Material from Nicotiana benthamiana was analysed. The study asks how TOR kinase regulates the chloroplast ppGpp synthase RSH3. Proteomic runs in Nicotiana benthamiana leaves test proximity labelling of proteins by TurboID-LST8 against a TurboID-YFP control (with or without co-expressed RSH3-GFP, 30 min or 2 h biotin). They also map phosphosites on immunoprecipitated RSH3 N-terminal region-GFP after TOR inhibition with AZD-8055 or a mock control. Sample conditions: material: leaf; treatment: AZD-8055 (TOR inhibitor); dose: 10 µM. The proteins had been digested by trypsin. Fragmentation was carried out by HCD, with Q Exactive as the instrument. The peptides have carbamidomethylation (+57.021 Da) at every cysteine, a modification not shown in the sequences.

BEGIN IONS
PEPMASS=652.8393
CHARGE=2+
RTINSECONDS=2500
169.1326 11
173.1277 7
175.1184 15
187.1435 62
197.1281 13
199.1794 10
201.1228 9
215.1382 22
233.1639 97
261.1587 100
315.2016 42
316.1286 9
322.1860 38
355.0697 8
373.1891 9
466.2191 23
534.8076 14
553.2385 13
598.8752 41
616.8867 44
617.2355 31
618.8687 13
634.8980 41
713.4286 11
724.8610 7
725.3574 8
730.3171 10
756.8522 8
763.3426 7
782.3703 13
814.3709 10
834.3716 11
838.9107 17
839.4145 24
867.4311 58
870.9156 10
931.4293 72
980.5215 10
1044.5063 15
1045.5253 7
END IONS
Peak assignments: y3+ at 315.2016; y6+ at 763.3426; y7+ at 834.3716; y8+ at 931.4293; y8++ at 466.2191; y9+ at 1044.5063; b2+ at 261.1587; y2-NH3+ at 201.1228; y8-CH4SO+ at 867.4311; y9-CH4SO+ at 980.5215; a2+ at 233.1639; internal-PAM[+15.9949] at 316.1286; internal-PAM[+15.9949]WD at 617.2355
Putative IDs:
- FLLPAM[+15.9949]WDPAK: 0.99
Modifications: oxidation on M6
Precursor error: +0.4 ppm
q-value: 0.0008
Source protein: Protein EXORDIUM-like 2 (LOC104213159, A0A1U7V7E4)
Residues: 285-295
Observed mass: 1303.664 Da
Stretches of unproven order: F1-L2, M6-D8, P9-K11